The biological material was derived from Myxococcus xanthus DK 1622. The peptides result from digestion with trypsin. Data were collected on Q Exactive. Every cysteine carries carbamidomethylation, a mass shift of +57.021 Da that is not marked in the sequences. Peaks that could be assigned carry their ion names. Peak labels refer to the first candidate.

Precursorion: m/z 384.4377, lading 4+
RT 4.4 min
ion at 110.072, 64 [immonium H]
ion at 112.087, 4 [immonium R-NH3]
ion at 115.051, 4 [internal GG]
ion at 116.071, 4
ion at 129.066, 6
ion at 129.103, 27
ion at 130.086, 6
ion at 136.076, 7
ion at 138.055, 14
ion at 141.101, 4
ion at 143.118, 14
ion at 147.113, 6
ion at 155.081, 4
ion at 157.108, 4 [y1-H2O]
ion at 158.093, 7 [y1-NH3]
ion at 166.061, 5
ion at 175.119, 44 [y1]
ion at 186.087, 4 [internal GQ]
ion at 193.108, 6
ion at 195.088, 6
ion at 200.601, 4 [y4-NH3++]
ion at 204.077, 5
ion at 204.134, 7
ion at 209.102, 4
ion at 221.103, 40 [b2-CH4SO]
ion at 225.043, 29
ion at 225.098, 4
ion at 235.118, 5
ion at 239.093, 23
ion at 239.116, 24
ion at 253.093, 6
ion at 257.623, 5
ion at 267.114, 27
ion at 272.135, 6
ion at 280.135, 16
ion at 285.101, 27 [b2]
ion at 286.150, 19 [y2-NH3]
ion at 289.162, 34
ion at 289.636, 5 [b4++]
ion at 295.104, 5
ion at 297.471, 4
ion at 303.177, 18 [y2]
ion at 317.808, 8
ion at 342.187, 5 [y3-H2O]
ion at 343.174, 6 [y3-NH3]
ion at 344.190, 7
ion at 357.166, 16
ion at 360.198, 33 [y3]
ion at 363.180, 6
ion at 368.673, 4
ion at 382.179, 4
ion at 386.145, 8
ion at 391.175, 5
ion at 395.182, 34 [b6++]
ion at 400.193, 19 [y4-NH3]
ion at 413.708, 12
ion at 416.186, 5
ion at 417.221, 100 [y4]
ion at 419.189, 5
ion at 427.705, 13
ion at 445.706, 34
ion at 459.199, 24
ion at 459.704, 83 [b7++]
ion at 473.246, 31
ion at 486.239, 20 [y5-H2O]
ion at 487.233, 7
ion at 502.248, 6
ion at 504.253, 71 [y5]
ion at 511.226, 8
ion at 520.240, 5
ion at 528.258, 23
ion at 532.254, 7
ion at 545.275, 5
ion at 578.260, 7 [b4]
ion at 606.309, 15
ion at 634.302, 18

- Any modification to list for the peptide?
  Yes, namely oxidation on M1.

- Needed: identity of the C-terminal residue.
  R (arginine).

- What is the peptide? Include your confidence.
  M(ox)HHRPNELSGGQR
Reliability: secure

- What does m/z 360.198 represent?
  m/z 360.198 is labelled y3, which refers to the last 3 residues (GQR), charge 1+.

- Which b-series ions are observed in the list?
  b2, b4, b6 and b7.